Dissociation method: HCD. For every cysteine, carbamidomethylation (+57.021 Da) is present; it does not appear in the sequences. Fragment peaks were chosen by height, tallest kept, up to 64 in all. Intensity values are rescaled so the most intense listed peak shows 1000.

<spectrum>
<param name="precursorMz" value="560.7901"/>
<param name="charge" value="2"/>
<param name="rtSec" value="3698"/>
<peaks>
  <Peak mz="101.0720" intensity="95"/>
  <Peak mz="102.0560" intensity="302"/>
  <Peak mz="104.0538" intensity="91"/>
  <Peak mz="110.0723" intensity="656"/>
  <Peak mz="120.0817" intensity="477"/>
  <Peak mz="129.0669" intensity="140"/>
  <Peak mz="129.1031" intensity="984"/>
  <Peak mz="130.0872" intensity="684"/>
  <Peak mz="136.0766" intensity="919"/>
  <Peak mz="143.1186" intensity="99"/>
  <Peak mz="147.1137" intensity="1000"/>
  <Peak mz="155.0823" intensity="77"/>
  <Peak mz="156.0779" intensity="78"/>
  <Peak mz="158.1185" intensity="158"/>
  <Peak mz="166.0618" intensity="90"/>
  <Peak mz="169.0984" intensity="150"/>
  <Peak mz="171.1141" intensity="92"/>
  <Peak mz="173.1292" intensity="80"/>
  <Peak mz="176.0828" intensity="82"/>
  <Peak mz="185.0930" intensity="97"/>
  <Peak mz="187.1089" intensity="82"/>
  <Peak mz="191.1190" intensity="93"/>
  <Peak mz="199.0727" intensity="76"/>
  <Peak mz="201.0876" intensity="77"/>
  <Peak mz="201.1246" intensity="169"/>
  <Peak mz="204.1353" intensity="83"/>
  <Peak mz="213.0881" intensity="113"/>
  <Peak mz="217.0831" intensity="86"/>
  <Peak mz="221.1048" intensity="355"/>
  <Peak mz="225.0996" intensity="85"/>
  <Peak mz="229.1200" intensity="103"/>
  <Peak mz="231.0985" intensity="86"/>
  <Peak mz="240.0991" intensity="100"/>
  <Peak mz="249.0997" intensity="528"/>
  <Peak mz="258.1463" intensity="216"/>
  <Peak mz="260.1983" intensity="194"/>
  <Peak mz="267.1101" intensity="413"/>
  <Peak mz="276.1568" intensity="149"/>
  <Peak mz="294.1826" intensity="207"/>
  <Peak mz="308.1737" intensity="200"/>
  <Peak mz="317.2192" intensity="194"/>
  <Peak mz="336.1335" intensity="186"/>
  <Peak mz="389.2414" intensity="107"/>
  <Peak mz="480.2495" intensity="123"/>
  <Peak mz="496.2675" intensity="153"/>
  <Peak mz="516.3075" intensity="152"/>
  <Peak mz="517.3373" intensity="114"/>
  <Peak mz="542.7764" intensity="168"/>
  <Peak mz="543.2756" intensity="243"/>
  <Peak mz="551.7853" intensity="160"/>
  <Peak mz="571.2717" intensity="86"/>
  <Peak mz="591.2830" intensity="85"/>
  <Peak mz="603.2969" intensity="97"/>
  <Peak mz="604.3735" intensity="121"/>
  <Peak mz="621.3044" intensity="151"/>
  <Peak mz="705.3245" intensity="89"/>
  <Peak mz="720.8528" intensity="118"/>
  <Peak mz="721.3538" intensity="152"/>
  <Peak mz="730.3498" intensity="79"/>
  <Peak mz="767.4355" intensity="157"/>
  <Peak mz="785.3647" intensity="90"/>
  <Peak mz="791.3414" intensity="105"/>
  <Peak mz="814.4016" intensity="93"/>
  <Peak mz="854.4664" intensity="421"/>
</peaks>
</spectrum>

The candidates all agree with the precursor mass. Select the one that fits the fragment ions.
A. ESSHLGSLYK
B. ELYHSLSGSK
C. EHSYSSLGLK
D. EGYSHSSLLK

C: EHSYSSLGLK.

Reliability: 0.99
Interpreted peaks:
147.11	y1
260.20	y2
317.22	y3
517.34	y5
604.37	y6
767.44	y7
854.47	y8
496.27	y9(2+)
267.11	b2
129.10	y1-H2O
130.09	y1-NH3
249.10	b2-H2O
336.13	b3-H2O
102.06	a1
551.79	precursor-H2O(2+)
143.12	int. LG-CO
171.11	int. LG
173.13	int. SL-CO
201.12	int. SL
225.10	int. HS
258.15	int. SLG
110.07	Imm-H
136.08	Imm-Y